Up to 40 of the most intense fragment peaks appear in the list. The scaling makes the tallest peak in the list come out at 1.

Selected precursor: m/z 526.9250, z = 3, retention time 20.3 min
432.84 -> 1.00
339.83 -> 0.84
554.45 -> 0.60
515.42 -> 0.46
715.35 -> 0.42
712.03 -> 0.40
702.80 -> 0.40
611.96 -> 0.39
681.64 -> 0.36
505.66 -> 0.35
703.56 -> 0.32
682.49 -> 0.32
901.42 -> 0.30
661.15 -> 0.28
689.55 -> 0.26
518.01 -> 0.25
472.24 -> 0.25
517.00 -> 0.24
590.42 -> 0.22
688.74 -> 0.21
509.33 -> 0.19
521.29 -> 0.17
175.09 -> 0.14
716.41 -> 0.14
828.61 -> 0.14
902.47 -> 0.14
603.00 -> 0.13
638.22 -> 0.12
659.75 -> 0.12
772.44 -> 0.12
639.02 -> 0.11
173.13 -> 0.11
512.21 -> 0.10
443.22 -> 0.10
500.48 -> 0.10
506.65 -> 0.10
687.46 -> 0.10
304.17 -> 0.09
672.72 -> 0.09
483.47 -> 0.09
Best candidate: SIRDNEGEAFRER
Estimated confidence: near certain
Other candidates: none
Modifications: none
Elemental formula: C64H103N23O24
Precursor mass error: -0.9 ppm
Backbone bonds with an ion: 7 of 12
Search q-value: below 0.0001
Species: Staphylococcus aureus
Precursor neutral mass: 1577.753 Da
Stretches of unproven order: S1-R3, N5-E6, A9-R11
Fragment assignments:
- 175.09: y1
- 304.17: y2
- 339.83: y5 2+
- 432.84: y7 2+
- 554.45: y9 2+
- 611.96: y10 2+
- 472.24: b4
- 715.35: b6
- 772.44: b7
- 901.42: b8
- 638.22: b11 2+
- 702.80: b12 2+
- 443.22: y3-NH3
- 603.00: y10-H2O 2+
- 173.13: a2
- 521.29: precursor-H2O 3+
- 716.41: b6 isotope
- 902.47: b8 isotope

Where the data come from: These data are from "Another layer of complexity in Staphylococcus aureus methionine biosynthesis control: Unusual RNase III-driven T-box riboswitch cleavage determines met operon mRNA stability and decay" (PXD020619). The biological source of the sample is Staphylococcus aureus subsp. aureus str. Newman. Experimental condition: strain: Newman; material: cells; medium: chemically defined medium without methionine; treatment: methionine addition after methionine deprivation; dose: 10 mM methionine; time: 240 min after methionine addition; method: Orbitrap Elite, label-free. Protein digestion was performed with trypsin. The experiment used CID for fragmentation. The fragment scans are low resolution (about ±0.5 m/z).